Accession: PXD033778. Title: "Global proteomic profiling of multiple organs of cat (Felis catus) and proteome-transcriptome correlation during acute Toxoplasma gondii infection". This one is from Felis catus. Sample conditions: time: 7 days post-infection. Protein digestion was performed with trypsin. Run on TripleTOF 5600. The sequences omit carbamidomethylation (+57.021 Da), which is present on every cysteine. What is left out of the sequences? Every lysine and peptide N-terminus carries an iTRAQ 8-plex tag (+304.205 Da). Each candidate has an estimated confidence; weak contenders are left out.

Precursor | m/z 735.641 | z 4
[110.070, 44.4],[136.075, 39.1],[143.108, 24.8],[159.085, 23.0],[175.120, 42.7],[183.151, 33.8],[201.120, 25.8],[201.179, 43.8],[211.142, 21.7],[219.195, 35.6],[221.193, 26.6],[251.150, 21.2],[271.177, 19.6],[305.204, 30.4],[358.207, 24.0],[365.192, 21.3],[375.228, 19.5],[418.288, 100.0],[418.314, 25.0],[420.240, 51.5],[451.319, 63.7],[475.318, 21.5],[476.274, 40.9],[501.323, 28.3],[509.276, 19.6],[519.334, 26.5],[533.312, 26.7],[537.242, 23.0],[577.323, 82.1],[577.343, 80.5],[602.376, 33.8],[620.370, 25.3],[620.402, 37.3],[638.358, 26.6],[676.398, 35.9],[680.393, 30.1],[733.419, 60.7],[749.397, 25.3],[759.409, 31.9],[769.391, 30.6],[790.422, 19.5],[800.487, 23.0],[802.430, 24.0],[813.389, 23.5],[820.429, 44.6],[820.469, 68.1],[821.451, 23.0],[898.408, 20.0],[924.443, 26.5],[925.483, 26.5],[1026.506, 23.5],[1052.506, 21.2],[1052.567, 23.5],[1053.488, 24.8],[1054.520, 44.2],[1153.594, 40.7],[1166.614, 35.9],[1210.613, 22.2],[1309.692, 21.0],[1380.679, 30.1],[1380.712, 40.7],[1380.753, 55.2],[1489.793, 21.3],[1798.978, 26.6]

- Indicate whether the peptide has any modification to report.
  None.

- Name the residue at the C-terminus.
  R = arginine.

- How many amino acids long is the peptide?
  It contains 25 residues.

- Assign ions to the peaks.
  175.120: y1 +R | 375.228: y3 +SL | 476.274: y4 +T | 577.323: y5 +T | 676.398: y6 +V | 733.419: y7 +G | 1210.613: y12 | 1309.692: y13 +V | 620.402: b3 +LTT | 1153.594: b8 | 1380.712: b10 +LN | 759.409: b11²⁺ +H | 271.177: y2-NH3 | 358.207: y3-NH3 | 802.430: y8-H2O | 602.376: b3-H2O | 800.487: b5-H2O | 1798.978: b14-H2O | 365.192: int(LNH) | 110.070: imm H | 136.075: imm Y

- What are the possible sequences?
  LTTPTYGDLNHLVSATMSGVTTSLR
Confidence: almost certain, 99%

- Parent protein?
  Tubulin beta chain (TUBB6, A0ABI7W9I9), residues 217 to 241.

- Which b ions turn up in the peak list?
  b3, b8, b10 and b11.